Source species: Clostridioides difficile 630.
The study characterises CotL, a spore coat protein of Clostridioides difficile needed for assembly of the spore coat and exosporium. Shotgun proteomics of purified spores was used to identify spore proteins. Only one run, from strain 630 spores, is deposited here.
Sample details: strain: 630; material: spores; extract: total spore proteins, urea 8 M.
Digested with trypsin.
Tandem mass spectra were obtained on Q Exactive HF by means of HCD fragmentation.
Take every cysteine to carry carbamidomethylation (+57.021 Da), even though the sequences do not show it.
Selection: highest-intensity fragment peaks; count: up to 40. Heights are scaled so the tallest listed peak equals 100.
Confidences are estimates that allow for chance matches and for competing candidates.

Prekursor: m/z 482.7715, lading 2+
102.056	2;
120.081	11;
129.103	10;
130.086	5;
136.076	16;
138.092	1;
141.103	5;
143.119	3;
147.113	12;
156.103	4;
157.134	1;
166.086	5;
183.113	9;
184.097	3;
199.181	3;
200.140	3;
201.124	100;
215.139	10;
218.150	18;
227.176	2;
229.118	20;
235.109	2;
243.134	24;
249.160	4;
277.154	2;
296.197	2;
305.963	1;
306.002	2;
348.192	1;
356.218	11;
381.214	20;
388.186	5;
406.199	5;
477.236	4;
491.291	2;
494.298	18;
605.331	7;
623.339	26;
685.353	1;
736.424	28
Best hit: DLIELYAK 0.99
Formula: C45H73N9O14
Error: +0.8 ppm
Bond coverage: 6 of 7
Source protein: Transcription-repair-coupling factor (mfd, Q181A0)
Residues: 582-589
Species: Clostridioides difficile
Neutral mass: 963.528 Da
Stretches of unproven order: D1-L2
Ion assignments: y1 = 147.113 | y2 = 218.150 | y3 = 381.214 | y4 = 494.298 | y5 = 623.339 | y6 = 736.424 | b2 = 229.118 | y1-H2O = 129.103 | y1-NH3 = 130.086 | y2-H2O = 200.140 | y5-H2O = 605.331 | a2 = 201.124 | int LI-CO = 199.181 | int IE-CO = 215.139 | int LI = 227.176 | int YA = 235.109 | int IE = 243.134 | int LY-CO = 249.160 | int LY = 277.154 | int LYA = 348.192 | int LIE = 356.218 | int ELY-H2O = 388.186 | int ELY = 406.199 | int ELYA = 477.236 | imm E = 102.056 | imm Y = 136.076